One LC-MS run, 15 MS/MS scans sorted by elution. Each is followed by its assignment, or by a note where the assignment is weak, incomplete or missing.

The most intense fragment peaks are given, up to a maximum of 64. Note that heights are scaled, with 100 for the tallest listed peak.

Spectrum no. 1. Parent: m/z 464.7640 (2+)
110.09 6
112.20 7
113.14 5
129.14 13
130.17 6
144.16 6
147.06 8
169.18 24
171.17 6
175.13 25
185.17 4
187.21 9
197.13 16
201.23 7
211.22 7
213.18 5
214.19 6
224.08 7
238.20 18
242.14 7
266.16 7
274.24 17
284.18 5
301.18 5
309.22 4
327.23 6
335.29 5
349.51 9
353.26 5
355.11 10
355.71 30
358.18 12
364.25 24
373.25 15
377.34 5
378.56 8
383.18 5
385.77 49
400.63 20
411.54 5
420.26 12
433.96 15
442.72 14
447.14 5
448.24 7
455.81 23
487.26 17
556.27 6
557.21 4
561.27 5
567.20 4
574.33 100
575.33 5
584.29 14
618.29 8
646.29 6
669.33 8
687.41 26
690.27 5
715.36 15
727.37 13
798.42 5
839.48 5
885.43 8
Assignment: AST(-h2o)ISNVVR
Est. probability: 0.60
Runners-up: AS(-h2o)TISNVVR 0.30
Positional isomers that this scan does not fully resolve.
Interpreted peaks for the first candidate: y5 (574.33) | y7++ (385.77) | y6 (687.41) | y1 (175.13) | parent-H2O++ (455.81) | y2 (274.24) | y4 (487.26) | y3 (373.25) | y8-H2O++ (420.26) | b4 (355.11) | y6-H2O (669.33) | b3 (242.14) | b3-H2O (224.08) | a3 (214.19) | b6 (556.27) | a4 (327.23) | y8-H2O (839.48) | y5 13C (575.33)

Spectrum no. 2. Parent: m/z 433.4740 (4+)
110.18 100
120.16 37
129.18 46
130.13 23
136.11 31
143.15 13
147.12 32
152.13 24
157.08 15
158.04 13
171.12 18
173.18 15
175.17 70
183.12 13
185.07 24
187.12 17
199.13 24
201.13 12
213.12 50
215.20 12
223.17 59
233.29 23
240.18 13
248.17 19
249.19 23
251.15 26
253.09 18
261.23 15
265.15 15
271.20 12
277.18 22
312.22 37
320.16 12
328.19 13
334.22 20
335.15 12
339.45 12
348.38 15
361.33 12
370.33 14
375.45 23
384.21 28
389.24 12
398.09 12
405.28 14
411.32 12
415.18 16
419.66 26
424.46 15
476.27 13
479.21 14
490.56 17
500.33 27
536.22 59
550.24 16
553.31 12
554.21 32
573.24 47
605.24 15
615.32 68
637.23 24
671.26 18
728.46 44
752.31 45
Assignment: HDKLSDAVNLTGGSSTK as its M+1 isotope
Est. probability: 0.99
Runners-up: none found
Monoisotopic mass: 1728.8642 Da
Interpreted peaks: imm(H) (110.18) | y6 (536.22) | y1-H2O (129.18) | y1 (147.12) | b7++ (384.21) | y7 (637.23) | y2 (248.17) | b2 (253.09) | y5 (479.21) | b4-H2O (476.27)

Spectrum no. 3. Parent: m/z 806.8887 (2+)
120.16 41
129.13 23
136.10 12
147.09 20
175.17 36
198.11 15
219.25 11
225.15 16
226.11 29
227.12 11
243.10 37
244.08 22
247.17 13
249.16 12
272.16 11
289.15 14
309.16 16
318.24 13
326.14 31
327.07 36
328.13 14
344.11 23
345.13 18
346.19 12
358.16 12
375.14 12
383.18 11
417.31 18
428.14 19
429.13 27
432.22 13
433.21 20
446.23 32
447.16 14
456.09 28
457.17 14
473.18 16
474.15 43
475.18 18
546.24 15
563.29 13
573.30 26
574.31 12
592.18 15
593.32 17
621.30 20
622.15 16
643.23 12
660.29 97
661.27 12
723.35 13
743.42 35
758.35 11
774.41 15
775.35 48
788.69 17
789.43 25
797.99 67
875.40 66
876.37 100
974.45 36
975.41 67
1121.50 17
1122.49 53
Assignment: QNTFFVTN(deam)SGVQNR
Est. probability: 0.90
Runners-up: QN(deam)TFFVTNSGVQNR 0.05
Positional isomers that this scan does not fully resolve.
Monoisotopic mass: 1611.7641 Da | Precursor mass error: -0.8 ppm
Interpreted peaks for the first candidate: y8 (876.37) | y6 (660.29) | y9 (975.41) | parent-H2O++ (797.99) | y10 (1122.49) | y7 (775.35) | b4-NH3 (474.15) | imm(F) (120.16) | b2 (243.10) | b3-NH3 (327.07) | y1 (175.17) | b3-H2O (326.14) | b2-NH3 (226.11) | y5 (573.30) | b3 (344.11) | b5-NH3 (621.30) | b4-NH3 13C (475.18) | y3 (417.31) | b4-H2O (473.18) | b2-H2O (225.15) | y2 (289.15) | y5 13C (574.31) | y6 13C (661.27) | y6-NH3 (643.23) | y7-NH3 (758.35)

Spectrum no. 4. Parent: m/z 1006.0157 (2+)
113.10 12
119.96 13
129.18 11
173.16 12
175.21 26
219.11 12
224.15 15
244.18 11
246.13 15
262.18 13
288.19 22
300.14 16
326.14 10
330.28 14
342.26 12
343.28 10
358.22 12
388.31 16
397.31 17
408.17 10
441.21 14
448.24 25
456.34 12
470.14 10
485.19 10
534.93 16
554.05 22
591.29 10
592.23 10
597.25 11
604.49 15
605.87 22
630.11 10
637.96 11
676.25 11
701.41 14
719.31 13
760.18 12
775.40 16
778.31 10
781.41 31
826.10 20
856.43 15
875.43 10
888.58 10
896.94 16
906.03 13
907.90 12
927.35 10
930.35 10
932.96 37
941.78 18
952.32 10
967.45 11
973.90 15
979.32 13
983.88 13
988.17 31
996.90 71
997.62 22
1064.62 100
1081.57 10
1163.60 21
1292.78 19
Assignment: FAN(deam)GSGAIEVPADKVHELR
Est. probability: 0.85
Runners-up: none found
Monoisotopic mass: 2010.0171 Da | Precursor mass error: -0.1 ppm
Interpreted peaks: y9 (1064.62) | parent-H2O++ (996.90) | y18++ (932.96) | y6 (781.41) | y1 (175.21) | y2 (288.19) | y4 (554.05) | y10 (1163.60) | y11 (1292.78) | y17++ (896.94) | b8-H2O (701.41) | b8 (719.31) | b2 (219.11) | y8 (967.45) | b10-NH3 (930.35)

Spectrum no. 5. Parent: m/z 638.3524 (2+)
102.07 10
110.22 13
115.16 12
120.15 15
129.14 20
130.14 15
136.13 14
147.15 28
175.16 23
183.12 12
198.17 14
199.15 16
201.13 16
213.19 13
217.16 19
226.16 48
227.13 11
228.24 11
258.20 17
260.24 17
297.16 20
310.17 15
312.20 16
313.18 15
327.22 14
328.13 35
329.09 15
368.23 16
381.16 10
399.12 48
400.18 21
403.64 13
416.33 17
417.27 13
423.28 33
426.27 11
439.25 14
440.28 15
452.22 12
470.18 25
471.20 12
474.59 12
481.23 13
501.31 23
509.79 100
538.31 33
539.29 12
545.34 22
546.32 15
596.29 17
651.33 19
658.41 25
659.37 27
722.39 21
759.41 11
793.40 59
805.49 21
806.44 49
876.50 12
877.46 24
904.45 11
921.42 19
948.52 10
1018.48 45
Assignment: SGLPQAALN(deam)YIK
Est. probability: 0.99
Runners-up: none found
Monoisotopic mass: 1274.6871 Da | Precursor mass error: +2.5 ppm
Interpreted peaks: y9++ (509.79) | y7 (793.40) | y9 (1018.48) | y3 (423.28) | y4 (538.31) | y1 (147.15) | y6 (722.39) | y1-H2O (129.14) | y5 (651.33) | y8 (921.42) | b3 (258.20) | y2 (260.24) | a4 (327.22) | imm(Y) (136.13) | y4 13C (539.29) | y8-NH3 (904.45)

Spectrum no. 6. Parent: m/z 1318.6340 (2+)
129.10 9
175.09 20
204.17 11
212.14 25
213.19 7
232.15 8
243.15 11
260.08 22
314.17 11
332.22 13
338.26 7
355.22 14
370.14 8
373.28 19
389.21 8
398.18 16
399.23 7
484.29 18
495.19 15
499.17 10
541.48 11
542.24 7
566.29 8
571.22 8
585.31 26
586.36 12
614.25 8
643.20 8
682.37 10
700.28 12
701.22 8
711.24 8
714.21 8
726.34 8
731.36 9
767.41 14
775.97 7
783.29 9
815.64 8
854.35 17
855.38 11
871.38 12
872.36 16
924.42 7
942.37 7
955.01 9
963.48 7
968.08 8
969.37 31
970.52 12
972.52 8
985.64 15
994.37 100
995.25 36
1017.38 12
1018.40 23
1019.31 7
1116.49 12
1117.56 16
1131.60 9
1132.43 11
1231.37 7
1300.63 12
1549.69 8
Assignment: QMLPN(deam)WTNTSPAYIYGSGSAYQGK as its M+1 isotope
Est. probability: 0.65
Runners-up: QMLPNWTNTSPAYIYGSGSAYQGK as its M+2 isotope 0.20
A deamidated peptide is hard to tell from a heavier isotope of the unmodified one.
Source protein: Putative virion structural protein 18 (SPN3US_0152, G5DEP5) | Position in protein: 252-275
Interpreted peaks for the first candidate: b8-NH3 (969.37) | b5 (585.31) | b2 (260.08) | b3 (373.28) | y9 or b7-H2O (854.35) | b7 (872.36) | y4 (495.19) | b3-H2O (355.22) | y3 (332.22) | b8-NH3 13C (970.52) | b5 13C (586.36) | y10 (1017.38) | y3-H2O (314.17) | b2-NH3 (243.15) | y2 (204.17) | y1-H2O (129.10) | y14++ (731.36) | a2 (232.15) | y5 (566.29)

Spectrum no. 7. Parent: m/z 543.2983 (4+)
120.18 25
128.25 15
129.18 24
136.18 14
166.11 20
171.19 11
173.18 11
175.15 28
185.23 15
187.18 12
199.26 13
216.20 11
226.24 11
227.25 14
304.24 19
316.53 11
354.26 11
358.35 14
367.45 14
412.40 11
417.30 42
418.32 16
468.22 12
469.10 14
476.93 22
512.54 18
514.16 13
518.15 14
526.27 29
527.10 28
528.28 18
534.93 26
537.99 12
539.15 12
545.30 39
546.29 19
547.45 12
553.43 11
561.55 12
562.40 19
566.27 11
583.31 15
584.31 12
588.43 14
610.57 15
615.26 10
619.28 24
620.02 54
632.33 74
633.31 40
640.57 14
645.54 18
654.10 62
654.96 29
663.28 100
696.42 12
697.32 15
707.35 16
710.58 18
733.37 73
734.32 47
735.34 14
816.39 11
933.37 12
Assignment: KPELDAK(cam)LVADSITSQLER
Est. probability: 0.70
Runners-up: none found
Interpreted peaks: b12++ (663.28) | y5 (632.33) | y6 (733.37) | y3 (417.30) | y5 13C (633.31) | y4 (545.30) | b9++ (526.27) | y1 (175.15) | b11++ (619.28) | b8++ (476.93) | y2 (304.24) | b13-H2O++ (710.58) | y3 13C (418.32) | b5 (583.31) | b4 (468.22) | b5-NH3 (566.27) | b2 (226.24) | y5-NH3 (615.26)

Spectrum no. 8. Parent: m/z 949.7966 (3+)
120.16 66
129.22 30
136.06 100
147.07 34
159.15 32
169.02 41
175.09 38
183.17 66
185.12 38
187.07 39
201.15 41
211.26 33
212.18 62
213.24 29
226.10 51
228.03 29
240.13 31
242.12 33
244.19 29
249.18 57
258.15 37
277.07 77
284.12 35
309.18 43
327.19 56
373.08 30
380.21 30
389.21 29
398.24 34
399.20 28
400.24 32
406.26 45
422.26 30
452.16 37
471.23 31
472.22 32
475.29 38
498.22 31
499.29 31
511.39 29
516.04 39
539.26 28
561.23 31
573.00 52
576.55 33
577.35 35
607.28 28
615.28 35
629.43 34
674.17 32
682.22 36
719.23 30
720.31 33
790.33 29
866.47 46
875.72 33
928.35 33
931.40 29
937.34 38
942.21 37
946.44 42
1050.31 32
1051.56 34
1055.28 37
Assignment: FEEFEALAPQTIYVSATPGNYELEK as its M+1 isotope
Est. probability: 0.90
Runners-up: none found
Monoisotopic mass: 2845.3698 Da
Interpreted peaks: imm(Y) (136.06) | b2 (277.07) | imm(F) (120.16) | a2 (249.18) | b7 (866.47) | b3 (406.26) | b8 (937.34) | b5 (682.22) | y1 (147.07) | y9 (1050.31) | y8-H2O (931.40) | y3 (389.21)

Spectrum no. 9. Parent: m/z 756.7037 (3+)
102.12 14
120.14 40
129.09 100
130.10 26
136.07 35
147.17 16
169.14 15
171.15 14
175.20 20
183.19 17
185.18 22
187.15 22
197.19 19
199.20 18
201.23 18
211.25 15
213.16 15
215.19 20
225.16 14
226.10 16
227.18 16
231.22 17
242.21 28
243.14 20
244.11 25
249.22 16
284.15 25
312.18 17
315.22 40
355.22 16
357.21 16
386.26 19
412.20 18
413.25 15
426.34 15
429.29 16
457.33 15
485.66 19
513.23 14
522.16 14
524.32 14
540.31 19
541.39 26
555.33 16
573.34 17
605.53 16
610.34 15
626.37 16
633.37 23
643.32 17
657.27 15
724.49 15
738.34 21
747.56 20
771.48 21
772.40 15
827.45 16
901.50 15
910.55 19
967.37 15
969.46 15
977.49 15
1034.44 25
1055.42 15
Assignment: Q(deam)NANLQTAIAEAEQHGEMALK
Est. probability: 0.75
Runners-up: QN(deam)ANLQTAIAEAEQHGEMALK 0.20
Positional isomers that this scan does not fully resolve.
Interpreted peaks for the first candidate: y1-H2O (129.09) | b3 (315.22) | y2-H2O (242.21) | b2 (244.11) | b7 (771.48) | b4-NH3 (412.20) | y5-H2O (573.34) | b2-H2O (226.10) | b4 (429.29) | y1 (147.17) | y18++ (977.49) | b18++ (969.46) | y12++ (657.27) | a1 (102.12) | b5-H2O (524.32)

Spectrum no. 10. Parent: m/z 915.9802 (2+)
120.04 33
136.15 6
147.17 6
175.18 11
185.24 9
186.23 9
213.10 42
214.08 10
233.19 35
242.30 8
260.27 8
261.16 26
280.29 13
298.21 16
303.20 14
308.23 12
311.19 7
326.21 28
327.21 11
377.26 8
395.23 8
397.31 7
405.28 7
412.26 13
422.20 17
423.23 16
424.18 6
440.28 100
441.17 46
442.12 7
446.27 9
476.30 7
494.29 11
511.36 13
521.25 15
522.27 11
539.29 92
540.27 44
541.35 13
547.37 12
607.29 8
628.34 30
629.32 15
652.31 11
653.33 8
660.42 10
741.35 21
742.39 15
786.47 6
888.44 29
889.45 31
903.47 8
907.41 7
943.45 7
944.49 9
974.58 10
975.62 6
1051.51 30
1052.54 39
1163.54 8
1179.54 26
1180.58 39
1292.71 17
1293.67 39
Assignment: (+26)-EGLNVLQYFISTHGAR
Est. probability: 0.75
Runners-up: none found
Interpreted peaks: y4 (440.28) | b5 (539.29) | b5 13C (540.27) | b2 (213.10) | imm(F) (120.04) | y6 (628.34) | y9 (1051.51) | y8 (888.44) | b3 (326.21) | y10 (1179.54) | y7 (741.35) | y11 (1292.71) | b4-H2O or y4-H2O (422.20) | a3 (298.21) | b5-H2O (521.25) | y6 13C (629.32) | y3 (303.20) | a4 (412.26) | a5 (511.36) | b3-H2O (308.23) | b6 (652.31) | y1 (175.18) | a2 (185.24) | b8 (943.45) | imm(Y) (136.15)

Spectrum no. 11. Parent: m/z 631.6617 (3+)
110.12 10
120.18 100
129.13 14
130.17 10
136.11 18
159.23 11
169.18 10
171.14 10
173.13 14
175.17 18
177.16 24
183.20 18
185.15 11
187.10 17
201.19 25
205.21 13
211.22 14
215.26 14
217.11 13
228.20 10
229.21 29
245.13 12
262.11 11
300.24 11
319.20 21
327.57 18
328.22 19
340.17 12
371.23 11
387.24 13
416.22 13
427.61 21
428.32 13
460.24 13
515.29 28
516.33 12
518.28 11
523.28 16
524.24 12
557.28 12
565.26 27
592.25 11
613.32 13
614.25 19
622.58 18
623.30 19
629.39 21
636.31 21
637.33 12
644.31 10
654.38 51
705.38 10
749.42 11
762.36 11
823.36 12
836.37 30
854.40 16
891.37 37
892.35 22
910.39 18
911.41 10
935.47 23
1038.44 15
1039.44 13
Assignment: (+26)-AFTNYLPGFNIPM(ox)LPR
Est. probability: 0.85
Runners-up: none found
Monoisotopic mass: 1891.9655 Da | Precursor mass error: -1.2 ppm
Interpreted peaks: imm(F) (120.18) | y4-NH3 (515.29) | y5 (629.39) | b3-H2O (328.22) | b5 (623.30) | imm(Y) (136.11) | y1 (175.17) | a2 (217.11) | b4 (460.24) | y4-NH3 13C (516.33) | b2 (245.13)

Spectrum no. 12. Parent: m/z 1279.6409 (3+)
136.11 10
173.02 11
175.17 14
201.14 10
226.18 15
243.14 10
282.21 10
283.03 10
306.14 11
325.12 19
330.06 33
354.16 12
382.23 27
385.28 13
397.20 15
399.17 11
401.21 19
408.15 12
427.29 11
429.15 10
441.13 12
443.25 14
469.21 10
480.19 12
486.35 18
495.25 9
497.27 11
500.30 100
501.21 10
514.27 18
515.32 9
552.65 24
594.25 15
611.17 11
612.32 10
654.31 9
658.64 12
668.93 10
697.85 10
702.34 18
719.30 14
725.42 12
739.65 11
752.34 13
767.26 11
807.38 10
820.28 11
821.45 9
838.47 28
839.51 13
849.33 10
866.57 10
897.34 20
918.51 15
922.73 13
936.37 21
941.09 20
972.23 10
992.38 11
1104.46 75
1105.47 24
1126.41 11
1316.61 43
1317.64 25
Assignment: AEEIAPQVTWGTNPGQVISVTDIIPDPASFSDPVER as its M+1 isotope
Est. probability: 0.90
Runners-up: none found
Monoisotopic mass: 3834.8952 Da
Interpreted peaks: y4 (500.30) | y10 (1104.46) | y12 (1316.61) | b3 (330.06) | b8 (838.47) | y12 13C (1317.64) | y10 13C (1105.47) | y8 (936.37) | y6 (702.34) | b5 (514.27) | y1 (175.17) | b4 (443.25) | b8 13C (839.51) | a2 (173.02) | b6 (611.17) | b2 (201.14) | y7 (849.33) | y4 13C (501.21)

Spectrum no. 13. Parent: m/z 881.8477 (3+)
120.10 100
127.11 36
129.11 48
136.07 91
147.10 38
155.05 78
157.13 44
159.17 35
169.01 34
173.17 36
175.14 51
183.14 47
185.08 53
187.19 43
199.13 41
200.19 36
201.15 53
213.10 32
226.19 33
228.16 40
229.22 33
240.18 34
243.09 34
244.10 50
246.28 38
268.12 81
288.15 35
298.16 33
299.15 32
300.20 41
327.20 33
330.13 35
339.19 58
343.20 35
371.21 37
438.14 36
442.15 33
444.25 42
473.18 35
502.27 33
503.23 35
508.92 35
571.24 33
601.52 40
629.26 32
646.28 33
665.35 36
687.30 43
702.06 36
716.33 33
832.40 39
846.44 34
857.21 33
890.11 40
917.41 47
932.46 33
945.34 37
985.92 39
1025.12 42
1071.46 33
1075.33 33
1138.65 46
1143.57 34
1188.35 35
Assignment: unidentified

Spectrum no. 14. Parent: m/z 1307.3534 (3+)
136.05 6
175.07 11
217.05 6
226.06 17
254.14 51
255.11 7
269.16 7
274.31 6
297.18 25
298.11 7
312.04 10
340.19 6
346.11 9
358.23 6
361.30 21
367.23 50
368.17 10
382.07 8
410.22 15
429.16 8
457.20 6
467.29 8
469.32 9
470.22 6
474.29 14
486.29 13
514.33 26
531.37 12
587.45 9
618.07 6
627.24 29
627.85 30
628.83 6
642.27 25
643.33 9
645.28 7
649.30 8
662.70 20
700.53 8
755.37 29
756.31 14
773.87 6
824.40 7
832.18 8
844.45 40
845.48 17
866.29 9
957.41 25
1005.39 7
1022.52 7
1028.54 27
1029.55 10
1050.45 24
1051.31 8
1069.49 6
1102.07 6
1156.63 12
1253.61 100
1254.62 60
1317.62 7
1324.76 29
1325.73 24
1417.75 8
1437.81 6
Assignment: (+26)-LNLFQLSAHPGIVQEGYDETDEIAPGAALGSLLLSVR
Est. probability: 0.90
Runners-up: none found
Monoisotopic mass: 3919.0367 Da | Precursor mass error: +0.4 ppm | Source protein: Putative major capsid protein (SPN3US_0075, G5DEG8) | Position in protein: 267-303
Interpreted peaks: y13 (1253.61) | y13 13C (1254.62) | b2 (254.14) | b3 (367.23) | y8 (844.45) | y13++ (627.85) | b6 (755.37) | y14 (1324.76) | y10 (1028.54) | b4 (514.33) | b5 (642.27) | y9 (957.41) | b9 (1050.45) | y14 13C (1325.73) | y3 (361.30) | y8 13C (845.48) | a2 (226.06) | b6 13C (756.31) | y4 (474.29) | a4 (486.29) | y12 (1156.63) | y1 (175.07) | y10 13C (1029.55) | b3 13C (368.17) | y5 (587.45) | b16++ (866.29) | b5 13C (643.33) | y6 (700.53) | b9 13C (1051.31) | a9 (1022.52) | b7-H2O (824.40) | b12 (1317.62) | b19++ (1069.49) | imm(Y) (136.05) | y15 (1437.81) | y2 (274.31)

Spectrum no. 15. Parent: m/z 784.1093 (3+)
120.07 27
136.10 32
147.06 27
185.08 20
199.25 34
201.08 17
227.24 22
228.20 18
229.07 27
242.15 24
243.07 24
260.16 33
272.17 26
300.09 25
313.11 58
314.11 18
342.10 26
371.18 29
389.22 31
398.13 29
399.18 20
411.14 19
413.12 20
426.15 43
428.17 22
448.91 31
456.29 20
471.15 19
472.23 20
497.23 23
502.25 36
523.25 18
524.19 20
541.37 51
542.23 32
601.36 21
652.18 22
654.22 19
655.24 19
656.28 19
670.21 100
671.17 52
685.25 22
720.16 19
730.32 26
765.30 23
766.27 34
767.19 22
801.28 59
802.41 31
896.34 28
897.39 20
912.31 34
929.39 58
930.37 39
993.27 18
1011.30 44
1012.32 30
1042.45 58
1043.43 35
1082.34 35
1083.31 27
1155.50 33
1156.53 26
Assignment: (+26)-AGTGIDELLDAILLQAEVLELK
Est. probability: 0.80
Runners-up: none found
Interpreted peaks: b7 or y12++ (670.21) | y7 (801.28) | y9 (1042.45) | y8 (929.39) | b4 (313.11) | b6 or b11++ (541.37) | b10 (1011.30) | b5 (426.15) | y8 13C (930.37) | y4 (502.25) | y9 13C (1043.43) | b11 (1082.34) | y2 (260.16) | y10 (1155.50) | y7 13C (802.41) | y3 (389.22) | b10 13C (1012.32) | y3-H2O (371.18) | a5 (398.13) | b9 (896.34) | b11 13C (1083.31) | y1 (147.06) | y6 (730.32) | y10 13C (1156.53) | y2-NH3 (243.07) | y2-H2O (242.15) | b8-H2O (765.30) | b7-H2O (652.18) | y5 (601.36) | b9 13C (897.39) | b13++ (655.24) | b6-H2O (523.25)

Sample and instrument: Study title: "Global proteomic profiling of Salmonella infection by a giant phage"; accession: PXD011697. The sample material stems from Salmonella phage SPN3US. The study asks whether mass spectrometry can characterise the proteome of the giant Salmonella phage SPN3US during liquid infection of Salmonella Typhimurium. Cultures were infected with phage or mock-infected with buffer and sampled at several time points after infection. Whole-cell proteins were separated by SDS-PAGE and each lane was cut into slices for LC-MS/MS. Recorded for this sample: material: cells; medium: M9CA medium with glucose. Peptides were produced with trypsin as the protease. MS/MS acquired on Orbitrap Fusion Lumos. Fragment m/z values are accurate only to about 0.5.